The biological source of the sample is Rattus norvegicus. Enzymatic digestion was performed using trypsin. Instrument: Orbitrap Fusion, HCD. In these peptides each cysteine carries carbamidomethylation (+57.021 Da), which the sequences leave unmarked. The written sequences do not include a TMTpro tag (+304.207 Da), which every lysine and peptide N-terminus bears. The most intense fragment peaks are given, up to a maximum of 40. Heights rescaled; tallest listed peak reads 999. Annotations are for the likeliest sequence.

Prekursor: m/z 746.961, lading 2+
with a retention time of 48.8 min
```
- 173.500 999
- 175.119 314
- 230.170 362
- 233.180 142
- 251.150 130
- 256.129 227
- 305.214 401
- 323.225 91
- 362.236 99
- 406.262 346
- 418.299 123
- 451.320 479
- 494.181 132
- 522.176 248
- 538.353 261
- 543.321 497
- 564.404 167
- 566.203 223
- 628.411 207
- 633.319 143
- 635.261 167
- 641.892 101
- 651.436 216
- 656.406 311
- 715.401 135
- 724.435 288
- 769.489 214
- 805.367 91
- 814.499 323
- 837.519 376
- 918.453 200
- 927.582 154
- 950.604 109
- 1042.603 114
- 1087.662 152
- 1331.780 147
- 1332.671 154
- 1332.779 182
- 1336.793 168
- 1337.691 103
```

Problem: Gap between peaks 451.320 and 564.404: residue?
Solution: It works out to 113.084, which fits leucine or isoleucine (L/I) (residue mass 113.084).

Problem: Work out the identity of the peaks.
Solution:
451.32  y1 +K
564.40  y2 +I
724.44  y3 +C
837.52  y4 +L
950.60  y5 +I
1087.66  y6 +H
406.26  b1 +T
543.32  b2 +H
656.41  b3 +I
769.49  b4 +L
1042.60  b6 +CI
628.41  a3
305.21  intact tag

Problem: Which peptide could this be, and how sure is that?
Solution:
#1 THILCIK [85%]
#2 THLLCLK [10%]
Leucine and isoleucine cannot be told apart here.

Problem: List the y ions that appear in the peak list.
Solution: y1, y2, y3, y4, y5 and y6.